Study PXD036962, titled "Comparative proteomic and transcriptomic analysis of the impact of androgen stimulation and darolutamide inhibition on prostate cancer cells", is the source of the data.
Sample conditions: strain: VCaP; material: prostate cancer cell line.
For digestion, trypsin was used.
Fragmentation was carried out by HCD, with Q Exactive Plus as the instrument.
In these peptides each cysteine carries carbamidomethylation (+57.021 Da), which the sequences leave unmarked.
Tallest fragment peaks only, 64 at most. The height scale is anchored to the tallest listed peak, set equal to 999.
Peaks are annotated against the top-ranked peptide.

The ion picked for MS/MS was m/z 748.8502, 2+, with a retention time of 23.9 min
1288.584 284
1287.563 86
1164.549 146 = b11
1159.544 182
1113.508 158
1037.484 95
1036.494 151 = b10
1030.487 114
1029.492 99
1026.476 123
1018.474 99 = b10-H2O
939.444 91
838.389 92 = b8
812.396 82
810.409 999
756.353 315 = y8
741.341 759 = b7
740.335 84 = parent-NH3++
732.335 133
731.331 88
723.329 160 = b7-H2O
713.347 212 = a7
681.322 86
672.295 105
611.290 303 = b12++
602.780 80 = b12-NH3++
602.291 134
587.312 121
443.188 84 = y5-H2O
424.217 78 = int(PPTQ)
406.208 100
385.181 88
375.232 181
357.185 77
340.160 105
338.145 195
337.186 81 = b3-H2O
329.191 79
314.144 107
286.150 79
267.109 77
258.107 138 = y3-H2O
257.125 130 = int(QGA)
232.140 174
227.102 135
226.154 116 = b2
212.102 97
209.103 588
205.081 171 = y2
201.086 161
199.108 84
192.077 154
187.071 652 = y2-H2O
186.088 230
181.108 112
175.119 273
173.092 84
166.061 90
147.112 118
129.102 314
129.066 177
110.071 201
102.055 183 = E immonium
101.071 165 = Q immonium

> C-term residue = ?
It is glycine (G).

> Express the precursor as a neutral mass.
With 1.00728 as the proton mass, (m/z − 1.00728) × 2 = 1495.686 Da.

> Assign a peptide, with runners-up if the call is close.
KPEAGEEPPTQGAEG
Confidence: very high, 99%
Next best: none found

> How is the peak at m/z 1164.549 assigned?
The peak at m/z 1164.549 is b11: the first 11 residues (KPEAGEEPPTQ), charge 1+.

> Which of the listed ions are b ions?
b2, b7, b8, b10, b11 and b12.